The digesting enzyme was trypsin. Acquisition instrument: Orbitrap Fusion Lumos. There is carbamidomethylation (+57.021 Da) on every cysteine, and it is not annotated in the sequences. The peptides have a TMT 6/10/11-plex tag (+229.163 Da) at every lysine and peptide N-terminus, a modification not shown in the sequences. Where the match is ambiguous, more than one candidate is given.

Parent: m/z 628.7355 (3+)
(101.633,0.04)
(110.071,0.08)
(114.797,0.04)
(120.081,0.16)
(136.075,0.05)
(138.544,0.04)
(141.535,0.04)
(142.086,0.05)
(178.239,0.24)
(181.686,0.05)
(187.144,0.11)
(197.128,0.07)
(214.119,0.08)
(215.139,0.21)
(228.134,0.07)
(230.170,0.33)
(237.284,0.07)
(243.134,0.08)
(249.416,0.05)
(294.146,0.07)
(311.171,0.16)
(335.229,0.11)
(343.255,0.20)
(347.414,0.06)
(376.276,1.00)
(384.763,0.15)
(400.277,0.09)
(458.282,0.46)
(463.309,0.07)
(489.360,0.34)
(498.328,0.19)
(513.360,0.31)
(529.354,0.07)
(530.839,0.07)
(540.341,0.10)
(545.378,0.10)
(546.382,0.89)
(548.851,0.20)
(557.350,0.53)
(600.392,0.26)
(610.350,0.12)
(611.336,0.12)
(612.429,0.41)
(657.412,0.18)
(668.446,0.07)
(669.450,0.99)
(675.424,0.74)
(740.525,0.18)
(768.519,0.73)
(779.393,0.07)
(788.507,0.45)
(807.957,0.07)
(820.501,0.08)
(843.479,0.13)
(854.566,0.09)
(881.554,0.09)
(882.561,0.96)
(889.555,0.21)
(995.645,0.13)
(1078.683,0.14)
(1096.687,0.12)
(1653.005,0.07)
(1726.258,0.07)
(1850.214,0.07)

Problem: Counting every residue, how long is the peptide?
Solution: Residue count: 14.

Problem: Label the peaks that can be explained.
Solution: [(187.144, "internal LT-CO"), (197.128, "internal LT-H2O"), (214.119, "internal VN"), (215.139, "internal LT"), (228.134, "internal NL"), (230.170, "whole tag"), (243.134, "internal LE"), (343.255, "b1"), (376.276, "y1"), (400.277, "b2"), (489.360, "y2"), (513.360, "b3"), (529.354, "y3-NH3"), (546.382, "y3"), (612.429, "b4"), (657.412, "y4-H2O"), (669.450, "b5"), (675.424, "y4"), (740.525, "a6"), (768.519, "b6"), (788.507, "y5"), (854.566, "a7"), (882.561, "b7"), (889.555, "y6"), (995.645, "b8"), (1078.683, "b9-H2O"), (1096.687, "b9")]

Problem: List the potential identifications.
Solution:
* LGLVGVNLTLEGIK [99%]

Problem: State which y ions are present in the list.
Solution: y1, y2, y3, y4, y5 and y6.

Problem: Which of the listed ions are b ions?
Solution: b1, b2, b3, b4, b5, b6, b7, b8 and b9.

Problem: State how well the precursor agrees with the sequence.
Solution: The calculated m/z is 628.7360, so the error is -0.8 ppm.

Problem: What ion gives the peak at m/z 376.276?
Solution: m/z 376.276 is y1: the last residue (K), charge 1+.